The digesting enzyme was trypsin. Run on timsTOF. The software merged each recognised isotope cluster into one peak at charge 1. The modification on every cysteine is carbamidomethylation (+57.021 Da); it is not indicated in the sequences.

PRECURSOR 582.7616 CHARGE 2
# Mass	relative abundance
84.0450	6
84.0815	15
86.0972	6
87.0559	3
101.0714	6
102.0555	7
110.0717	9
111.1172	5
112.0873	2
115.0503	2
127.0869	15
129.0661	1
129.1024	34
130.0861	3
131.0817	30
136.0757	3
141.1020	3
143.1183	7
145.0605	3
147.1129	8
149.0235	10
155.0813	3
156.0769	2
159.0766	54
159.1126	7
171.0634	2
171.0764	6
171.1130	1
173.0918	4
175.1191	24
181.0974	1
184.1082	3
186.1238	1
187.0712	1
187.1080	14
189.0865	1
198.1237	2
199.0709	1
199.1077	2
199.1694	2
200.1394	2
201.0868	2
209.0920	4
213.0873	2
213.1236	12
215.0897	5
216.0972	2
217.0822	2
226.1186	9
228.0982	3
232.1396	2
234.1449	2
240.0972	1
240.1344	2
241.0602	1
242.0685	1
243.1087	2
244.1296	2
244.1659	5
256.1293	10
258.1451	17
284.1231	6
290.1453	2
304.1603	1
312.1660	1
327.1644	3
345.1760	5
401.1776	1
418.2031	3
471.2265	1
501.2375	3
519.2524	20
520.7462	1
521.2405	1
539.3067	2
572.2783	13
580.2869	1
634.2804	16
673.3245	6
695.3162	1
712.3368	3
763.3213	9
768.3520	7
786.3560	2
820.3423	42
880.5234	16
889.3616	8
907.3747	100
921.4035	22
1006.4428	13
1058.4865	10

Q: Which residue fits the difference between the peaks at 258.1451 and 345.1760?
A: They sit 87.0309 apart, and that matches serine (S) (residue mass 87.0320).

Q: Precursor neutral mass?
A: The expression (m/z − 1.00728) × 2 evaluates to 1163.509 Da.

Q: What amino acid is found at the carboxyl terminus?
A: R (arginine).

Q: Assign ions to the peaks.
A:
- 175.1191: y1 +R
- 290.1453: y2 +D
- 418.2031: y3 +Q
- 519.2524: y4 +T
- 634.2804: y5 +D
- 763.3213: y6 +E
- 820.3423: y7 +G
- 907.3747: y8 +S
- 1006.4428: y9 +V
- 159.0766: b2 +SA
- 258.1451: b3 +V
- 345.1760: b4 +S
- 401.1776: y3-NH3
- 501.2375: y4-H2O
- 889.3616: y8-H2O
- 240.1344: b3-H2O
- 327.1644: b4-H2O
- 131.0817: a2
- 143.1183: AV-CO internal
- 145.0605: SG internal
- 159.1126: VS-CO internal
- 171.1130: AV internal
- 187.0712: GE internal
- 187.1080: VS internal
- 189.0865: DT-CO internal
- 199.0709: DT-H2O internal
- 217.0822: DT internal
- 226.1186: VSG-H2O internal
- 244.1296: VSG internal
- 84.0450: imm(E-H2O)
- 101.0714: imm(Q)
- 102.0555: imm(E)
- 112.0873: imm(R-NH3)

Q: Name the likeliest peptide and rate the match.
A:
1. SAVSGEDTQDR | 0.99

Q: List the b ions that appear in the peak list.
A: b2, b3 and b4.

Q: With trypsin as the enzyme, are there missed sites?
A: Count: 0.

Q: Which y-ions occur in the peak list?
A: y1, y2, y3, y4, y5, y6, y7, y8 and y9.